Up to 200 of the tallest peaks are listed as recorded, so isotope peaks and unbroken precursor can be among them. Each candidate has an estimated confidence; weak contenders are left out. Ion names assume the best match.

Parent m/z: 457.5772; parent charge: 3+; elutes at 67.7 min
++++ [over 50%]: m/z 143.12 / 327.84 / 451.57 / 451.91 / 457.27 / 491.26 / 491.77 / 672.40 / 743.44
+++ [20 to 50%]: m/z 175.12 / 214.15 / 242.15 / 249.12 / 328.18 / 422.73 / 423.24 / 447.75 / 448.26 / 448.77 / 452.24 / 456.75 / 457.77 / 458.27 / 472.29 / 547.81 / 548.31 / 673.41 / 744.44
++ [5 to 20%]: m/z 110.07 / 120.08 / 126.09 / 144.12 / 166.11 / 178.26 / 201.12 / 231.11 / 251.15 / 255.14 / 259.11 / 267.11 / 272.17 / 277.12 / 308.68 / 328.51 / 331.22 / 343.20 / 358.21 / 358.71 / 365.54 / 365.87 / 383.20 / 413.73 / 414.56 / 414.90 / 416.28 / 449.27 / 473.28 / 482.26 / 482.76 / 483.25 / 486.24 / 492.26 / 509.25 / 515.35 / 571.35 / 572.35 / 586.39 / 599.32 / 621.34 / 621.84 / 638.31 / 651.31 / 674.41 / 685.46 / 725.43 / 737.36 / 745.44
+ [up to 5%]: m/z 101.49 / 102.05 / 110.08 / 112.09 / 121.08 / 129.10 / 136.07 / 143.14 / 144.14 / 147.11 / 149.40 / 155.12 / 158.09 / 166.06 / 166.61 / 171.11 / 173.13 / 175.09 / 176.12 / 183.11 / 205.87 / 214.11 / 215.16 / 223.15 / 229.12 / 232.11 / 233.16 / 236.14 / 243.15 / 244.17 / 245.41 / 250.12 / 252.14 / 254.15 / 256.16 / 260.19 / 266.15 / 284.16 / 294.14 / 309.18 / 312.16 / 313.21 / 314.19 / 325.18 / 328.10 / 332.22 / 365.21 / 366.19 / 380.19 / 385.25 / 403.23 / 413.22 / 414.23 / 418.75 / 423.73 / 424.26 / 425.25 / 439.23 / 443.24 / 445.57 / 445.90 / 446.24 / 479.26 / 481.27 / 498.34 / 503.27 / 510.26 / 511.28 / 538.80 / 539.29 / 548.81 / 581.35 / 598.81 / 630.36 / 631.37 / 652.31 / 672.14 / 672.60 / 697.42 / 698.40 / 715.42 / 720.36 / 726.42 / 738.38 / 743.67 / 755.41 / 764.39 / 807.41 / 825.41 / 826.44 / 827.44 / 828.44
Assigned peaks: 102.05: a1; 110.07: Imm-H; 112.09: Imm-R-17; 120.08: Imm-F; 121.08: Imm-F+i; 158.09: y1-17; 166.11: y2^2; 166.61: y2^2+i; 175.12: y1; 176.12: y1+i; 249.12: a2; 250.12: a2+i; 252.14: y4^2; 259.11: b2-18; 277.12: b2; 308.68: y5^2; 313.21: y2-18; 314.19: y2-17; 327.84: y8^3; 328.18: y8^3+i; 328.51: y8^3+2i; 331.22: y2; 332.22: y2+i; 358.21: y6^2; 365.54: y9^3; 365.87: y9^3+i; 380.19: int. IHE; 413.73: y7-18^2; 414.23: y7-18^2+i; 414.56: y10^3; 414.90: y10^3+i; 422.73: y7^2; 423.24: y7^2+i; 423.73: y7^2+2i; 451.57: prec-18^3; 451.91: prec-18^3+i; 452.24: prec-18^3+2i; 479.26: int. IHEV; 482.26: y8-18^2; 482.76: y8-17^2; 483.25: y8-17^2+i; 486.24: y4-17; 491.26: y8^2; 491.77: y8^2+i; 492.26: y8^2+2i; 503.27: y4; 509.25: b4-18; 538.80: y9-18^2; 547.81: y9^2; 548.31: y9^2+i; 548.81: y9^2+2i; 621.34: y10^2; 621.84: y10^2+i; 715.42: y6; 737.36: b6-18; 827.44: y7-17; 828.44: y7-17+i
Rank 1: EFIHEVIGDRR (secure)
Chemical formula: C60H95N19O18 | Calculated monoisotopic mass: 1369.7102 Da | Precursor error: -0.3 ppm | Intensity explained: 44% | Stretches of unproven order: G8-D9

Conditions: The sample: organism: Saccharomyces cerevisiae. The sample was digested using trypsin. Fragmentation: HCD.